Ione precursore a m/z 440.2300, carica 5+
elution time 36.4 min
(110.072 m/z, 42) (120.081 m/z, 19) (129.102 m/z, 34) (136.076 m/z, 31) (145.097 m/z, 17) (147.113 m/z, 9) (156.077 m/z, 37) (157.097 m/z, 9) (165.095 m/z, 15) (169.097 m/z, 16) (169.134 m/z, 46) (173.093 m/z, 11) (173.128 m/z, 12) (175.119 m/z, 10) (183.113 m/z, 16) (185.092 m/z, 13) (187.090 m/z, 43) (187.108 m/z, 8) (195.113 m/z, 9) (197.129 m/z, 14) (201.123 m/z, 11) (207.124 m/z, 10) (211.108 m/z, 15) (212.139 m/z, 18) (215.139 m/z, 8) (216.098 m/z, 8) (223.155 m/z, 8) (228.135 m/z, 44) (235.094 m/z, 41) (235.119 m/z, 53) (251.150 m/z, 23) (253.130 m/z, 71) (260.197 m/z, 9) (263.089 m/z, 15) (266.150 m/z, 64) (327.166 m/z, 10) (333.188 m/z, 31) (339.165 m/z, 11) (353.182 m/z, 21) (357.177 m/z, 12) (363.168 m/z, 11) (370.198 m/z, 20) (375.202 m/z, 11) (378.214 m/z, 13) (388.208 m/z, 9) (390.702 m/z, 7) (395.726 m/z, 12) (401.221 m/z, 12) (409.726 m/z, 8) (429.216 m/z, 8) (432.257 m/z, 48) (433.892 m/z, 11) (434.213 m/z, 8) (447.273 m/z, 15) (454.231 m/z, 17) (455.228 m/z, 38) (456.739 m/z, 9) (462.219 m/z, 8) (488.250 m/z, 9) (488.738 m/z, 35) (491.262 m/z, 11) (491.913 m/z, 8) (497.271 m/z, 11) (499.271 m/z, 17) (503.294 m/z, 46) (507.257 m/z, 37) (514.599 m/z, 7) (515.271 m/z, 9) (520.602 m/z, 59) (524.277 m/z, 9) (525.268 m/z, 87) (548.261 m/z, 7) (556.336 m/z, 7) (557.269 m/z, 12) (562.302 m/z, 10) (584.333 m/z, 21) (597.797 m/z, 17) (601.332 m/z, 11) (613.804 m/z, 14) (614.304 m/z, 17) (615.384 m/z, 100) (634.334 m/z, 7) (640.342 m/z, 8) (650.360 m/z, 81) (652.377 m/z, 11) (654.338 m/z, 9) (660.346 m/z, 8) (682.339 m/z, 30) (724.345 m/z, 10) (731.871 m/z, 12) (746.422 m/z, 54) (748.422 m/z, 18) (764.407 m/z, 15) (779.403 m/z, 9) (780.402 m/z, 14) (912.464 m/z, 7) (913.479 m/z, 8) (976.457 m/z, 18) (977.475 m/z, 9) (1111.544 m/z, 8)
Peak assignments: 156.077 [y1+], 253.130 [y2+], 614.304 [y5+], 488.738 [y8++], 557.269 [y9++], 613.804 [y10++], 682.339 [y11++], 455.228 [y11+++], 731.871 [y12++], 488.250 [y12+++], 780.402 [y13++], 520.602 [y13+++], 173.093 [b2+], 357.177 [b4+], 454.231 [b5+], 525.268 [b6+], 562.302 [b16+++], 235.119 [y2-H2O+], 724.345 [y6-H2O+], 363.168 [y6-NH3++], 456.739 [y8-CH4SO++], 548.261 [y9-H2O++], 912.464 [y16-NH3++], 339.165 [b4-H2O+], 507.257 [b6-H2O+], 145.097 [a2+], 497.271 [a6+], 266.150 [internal PPA], 353.182 [internal ASPP], 388.208 [internal HLH], 447.273 [internal IPVH], 584.333 [internal PVHLH], 110.072 [immonium H]
Top hit: TASPPAIPVHLHPHQTM[Oxidation]IPH
Estimated confidence: 98%
Precursor mass error: -5.7 ppm | Intensity explained: 40% | From protein: Ataxin-1 (ATXN1, P54253) | Residues: 260-279 | Measured neutral mass: 2196.114 Da | Order taken from the database: T1-A2, S3-P4, P13-Q15, M17-I18

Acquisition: This one is from Homo sapiens. These are HCD spectra.